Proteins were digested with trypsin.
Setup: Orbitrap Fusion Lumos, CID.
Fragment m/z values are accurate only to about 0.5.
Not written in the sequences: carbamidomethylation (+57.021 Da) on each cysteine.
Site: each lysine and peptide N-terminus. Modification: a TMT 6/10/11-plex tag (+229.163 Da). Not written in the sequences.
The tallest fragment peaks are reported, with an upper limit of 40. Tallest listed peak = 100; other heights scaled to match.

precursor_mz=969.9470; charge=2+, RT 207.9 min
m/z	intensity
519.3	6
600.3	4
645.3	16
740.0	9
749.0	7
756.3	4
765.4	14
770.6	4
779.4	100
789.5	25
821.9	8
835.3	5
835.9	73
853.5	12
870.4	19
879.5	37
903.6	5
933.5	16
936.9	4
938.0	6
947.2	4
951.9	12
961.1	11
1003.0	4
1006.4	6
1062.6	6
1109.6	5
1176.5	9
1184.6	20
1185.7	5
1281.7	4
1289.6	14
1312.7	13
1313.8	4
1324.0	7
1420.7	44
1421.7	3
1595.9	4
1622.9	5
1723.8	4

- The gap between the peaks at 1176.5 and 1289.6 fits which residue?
  A difference of 113.1 is observed; it matches leucine or isoleucine (L/I), residue mass 113.1.

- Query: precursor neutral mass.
  1937.879 Da = 2 × (m/z − 1.00728).

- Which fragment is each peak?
  519.3 y(4), 1006.4 y(8), 600.3 b(3), 933.5 b(6), 1062.6 b(7), 1176.5 b(8), 1289.6 b(9), 1420.7 b(10), 779.4 b(11)(2+), 835.9 b(12)(2+), 879.5 b(13)(2+), 870.4 b(13)-H2O(2+), 961.1 precursor-H2O(2+), 1421.7 b(10)+i

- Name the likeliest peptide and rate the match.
  1. SPWSMDENLMHISY (confidence 0.99)

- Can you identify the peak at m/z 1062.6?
  m/z 1062.6, ion b(7), the first 7 residues (SPWSMDE), charge 1+.

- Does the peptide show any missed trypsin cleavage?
  None were missed.